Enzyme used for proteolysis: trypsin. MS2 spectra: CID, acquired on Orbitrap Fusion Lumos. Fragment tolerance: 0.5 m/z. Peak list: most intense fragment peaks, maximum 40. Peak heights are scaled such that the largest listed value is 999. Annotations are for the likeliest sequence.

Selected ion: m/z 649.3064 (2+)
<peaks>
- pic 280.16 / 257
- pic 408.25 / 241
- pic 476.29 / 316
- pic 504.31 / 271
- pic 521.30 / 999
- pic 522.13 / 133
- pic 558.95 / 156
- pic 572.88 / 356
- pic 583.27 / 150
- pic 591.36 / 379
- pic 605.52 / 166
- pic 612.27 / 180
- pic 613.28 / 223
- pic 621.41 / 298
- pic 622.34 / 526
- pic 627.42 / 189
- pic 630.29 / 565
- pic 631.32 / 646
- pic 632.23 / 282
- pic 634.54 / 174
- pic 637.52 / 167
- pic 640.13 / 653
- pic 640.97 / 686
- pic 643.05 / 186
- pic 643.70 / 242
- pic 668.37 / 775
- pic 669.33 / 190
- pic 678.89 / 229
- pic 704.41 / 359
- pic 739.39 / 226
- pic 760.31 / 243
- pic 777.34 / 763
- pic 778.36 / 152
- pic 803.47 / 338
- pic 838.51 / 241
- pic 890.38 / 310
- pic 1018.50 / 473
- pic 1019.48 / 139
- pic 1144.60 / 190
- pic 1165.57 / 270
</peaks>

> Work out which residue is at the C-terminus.
Asparagine, i.e. N.

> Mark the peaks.
* 280.16 = y2
* 408.25 = y3
* 521.30 = y4
* 668.37 = y5
* 739.39 = y6
* 630.29 = b6
* 777.34 = b7
* 890.38 = b8
* 1018.50 = b9
* 1165.57 = b10
* 504.31 = y4-NH3
* 612.27 = b6-H2O
* 613.28 = b6-NH3
* 760.31 = b7-NH3
* 640.13 = prec-H2O^2
* 522.13 = y4 M+1
* 669.33 = y5 M+1
* 778.36 = b7 M+1
* 1019.48 = b9 M+1

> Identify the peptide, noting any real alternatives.
* LDENSAFLQFN: 99%

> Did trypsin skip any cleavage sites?
No missed cleavages.

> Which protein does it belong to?
Spectrin alpha chain, non-erythrocytic 1 (Sptan1, P16546), residues 1972 to 1982.

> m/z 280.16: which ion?
m/z 280.16 is labelled y2, which refers to the last 2 residues (FN), charge 1+.

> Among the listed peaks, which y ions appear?
y2, y3, y4, y5 and y6.